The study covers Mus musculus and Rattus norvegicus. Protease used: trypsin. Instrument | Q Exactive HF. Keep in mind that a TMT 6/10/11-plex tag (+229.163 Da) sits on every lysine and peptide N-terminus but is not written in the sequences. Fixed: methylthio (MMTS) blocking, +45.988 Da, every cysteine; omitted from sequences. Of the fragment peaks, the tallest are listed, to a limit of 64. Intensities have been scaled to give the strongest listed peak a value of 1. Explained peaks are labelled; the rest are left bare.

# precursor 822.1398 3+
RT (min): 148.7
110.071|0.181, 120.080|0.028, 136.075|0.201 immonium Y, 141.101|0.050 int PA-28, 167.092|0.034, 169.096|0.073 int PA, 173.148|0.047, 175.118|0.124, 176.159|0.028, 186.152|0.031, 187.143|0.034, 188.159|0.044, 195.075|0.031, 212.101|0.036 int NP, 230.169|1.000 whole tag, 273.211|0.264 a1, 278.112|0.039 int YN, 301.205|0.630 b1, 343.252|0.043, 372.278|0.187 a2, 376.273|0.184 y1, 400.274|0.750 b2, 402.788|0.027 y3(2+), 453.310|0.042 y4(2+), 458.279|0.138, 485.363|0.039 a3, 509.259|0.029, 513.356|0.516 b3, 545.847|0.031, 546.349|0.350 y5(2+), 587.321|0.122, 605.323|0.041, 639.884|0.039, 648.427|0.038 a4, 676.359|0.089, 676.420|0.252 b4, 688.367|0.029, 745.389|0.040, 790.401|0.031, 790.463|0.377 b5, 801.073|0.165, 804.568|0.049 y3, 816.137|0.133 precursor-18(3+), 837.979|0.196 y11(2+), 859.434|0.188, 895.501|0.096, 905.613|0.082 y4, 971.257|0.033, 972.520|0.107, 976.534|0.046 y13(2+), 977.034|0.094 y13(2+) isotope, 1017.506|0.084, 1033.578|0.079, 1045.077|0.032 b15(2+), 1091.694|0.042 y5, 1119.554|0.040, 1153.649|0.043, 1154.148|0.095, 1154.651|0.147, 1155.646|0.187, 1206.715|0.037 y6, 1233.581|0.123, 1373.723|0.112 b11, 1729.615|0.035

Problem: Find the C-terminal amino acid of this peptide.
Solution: It is lysine (K).

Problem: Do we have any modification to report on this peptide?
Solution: No modification to report.

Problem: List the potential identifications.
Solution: AVIYNPATQADWTAKK - almost certain
Likely also present: LDETGNLM[+15.9949]ISEGHFASETIR, 3+, precursor 822.41. Ions: 175.118: y1, 458.279: b2, 587.321: b3, 605.323: y5, 676.359: y6, 688.367: b4, 745.389: b5, 859.434: b6, 972.520: b7, 1017.506: y9, 1119.554: b8, 1233.581: y11